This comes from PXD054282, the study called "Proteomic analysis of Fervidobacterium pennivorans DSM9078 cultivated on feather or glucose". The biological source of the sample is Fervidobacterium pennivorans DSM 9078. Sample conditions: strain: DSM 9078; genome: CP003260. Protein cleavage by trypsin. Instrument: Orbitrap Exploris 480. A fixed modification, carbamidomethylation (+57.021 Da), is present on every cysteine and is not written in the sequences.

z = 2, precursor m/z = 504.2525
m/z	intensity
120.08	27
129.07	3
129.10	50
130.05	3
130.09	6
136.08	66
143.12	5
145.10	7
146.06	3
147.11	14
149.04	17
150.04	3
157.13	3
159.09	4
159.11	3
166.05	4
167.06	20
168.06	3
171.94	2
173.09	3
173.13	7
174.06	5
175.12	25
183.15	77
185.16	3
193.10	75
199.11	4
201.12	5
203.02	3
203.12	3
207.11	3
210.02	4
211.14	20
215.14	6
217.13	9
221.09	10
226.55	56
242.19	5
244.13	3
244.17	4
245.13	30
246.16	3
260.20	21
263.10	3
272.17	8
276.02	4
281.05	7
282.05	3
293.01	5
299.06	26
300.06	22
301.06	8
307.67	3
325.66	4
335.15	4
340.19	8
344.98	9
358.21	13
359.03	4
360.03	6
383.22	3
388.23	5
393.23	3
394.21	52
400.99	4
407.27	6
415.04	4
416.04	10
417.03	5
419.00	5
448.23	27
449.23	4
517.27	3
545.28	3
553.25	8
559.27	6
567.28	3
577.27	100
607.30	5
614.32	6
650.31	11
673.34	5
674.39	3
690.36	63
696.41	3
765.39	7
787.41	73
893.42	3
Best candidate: GYPIELCR
Assignment confidence: 99%
Explained intensity: 51%
Backbone bonds with an ion: 6 of 7
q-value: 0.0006
Protein match: PDZ domain-containing protein (Ferpe_0387, H9UAI4)
Taxon: Fervidobacterium pennivorans
Observed mass: 1006.490 Da
Cleavage: one end was not made by the enzyme
Order not fixed by the main ion series: G1-Y2
Fragment ions: 136.08 is imm. Y | 175.12 is y1 | 183.15 is int PI-CO | 193.10 is a2 | 211.14 is int PI | 221.09 is b2 | 335.15 is y2 | 340.19 is int PIE | 394.21 is y6^2+ | 448.23 is y3 | 559.27 is y4-H2O | 577.27 is y4 | 673.34 is y5-NH3 | 690.36 is y5 | 787.41 is y6